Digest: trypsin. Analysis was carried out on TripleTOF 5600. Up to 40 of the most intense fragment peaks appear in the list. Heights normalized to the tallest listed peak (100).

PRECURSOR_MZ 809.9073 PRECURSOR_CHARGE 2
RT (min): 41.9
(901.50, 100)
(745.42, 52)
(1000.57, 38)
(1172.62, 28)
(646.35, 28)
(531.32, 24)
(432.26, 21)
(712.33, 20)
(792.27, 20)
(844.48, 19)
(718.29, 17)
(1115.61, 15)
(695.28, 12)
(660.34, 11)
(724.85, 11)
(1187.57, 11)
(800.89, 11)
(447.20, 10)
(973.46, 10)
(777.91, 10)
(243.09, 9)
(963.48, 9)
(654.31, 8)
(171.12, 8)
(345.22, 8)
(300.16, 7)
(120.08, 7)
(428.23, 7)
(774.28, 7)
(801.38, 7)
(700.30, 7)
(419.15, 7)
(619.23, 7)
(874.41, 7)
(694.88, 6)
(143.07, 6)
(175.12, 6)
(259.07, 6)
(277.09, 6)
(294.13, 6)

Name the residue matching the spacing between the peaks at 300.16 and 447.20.
The gap equals 147.04 and corresponds to methionine (M) with oxidation, which has a residue mass of 147.04.

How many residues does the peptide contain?
The peptide is 16 residues long.

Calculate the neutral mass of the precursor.
The value is 1617.800 Da, the product of (m/z − 1.00728) and 2.

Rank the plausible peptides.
{"GLEM[Oxidation]GDVGVVDVSAVR": 0.99}

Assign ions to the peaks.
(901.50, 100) y9
(745.42, 52) y7
(1000.57, 38) y10
(1172.62, 28) y12
(646.35, 28) y6
(531.32, 24) y5
(432.26, 21) y4
(712.33, 20) ?
(792.27, 20) ?
(844.48, 19) y8
(718.29, 17) ?
(1115.61, 15) y11
(695.28, 12) ?
(660.34, 11) y13²⁺
(724.85, 11) y14²⁺
(1187.57, 11) b12
(800.89, 11) p-H2O²⁺
(447.20, 10) b4
(973.46, 10) b10
(777.91, 10) p-CH4SO²⁺
(243.09, 9) ?
(963.48, 9) ?
(654.31, 8) b7-CH4SO
(171.12, 8) ?
(345.22, 8) y3
(300.16, 7) b3
(120.08, 7) ?
(428.23, 7) ?
(774.28, 7) ?
(801.38, 7) p-NH3²⁺
(700.30, 7) b7-H2O
(419.15, 7) ?
(619.23, 7) b6
(874.41, 7) b9
(694.88, 6) ?
(143.07, 6) ?
(175.12, 6) ?
(259.07, 6) ?
(277.09, 6) ?
(294.13, 6) ?

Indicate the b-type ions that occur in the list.
b3, b4, b6, b9, b10 and b12.

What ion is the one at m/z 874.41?
Peak m/z 874.41 -> b9: the first 9 residues (GLEMGDVGV), charge 1+.

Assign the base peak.
The ion y9 gives the peak at m/z 901.50; it corresponds to the last 9 residues (GVVDVSAVR), charge 1+.

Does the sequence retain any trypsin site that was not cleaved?
No missed sites.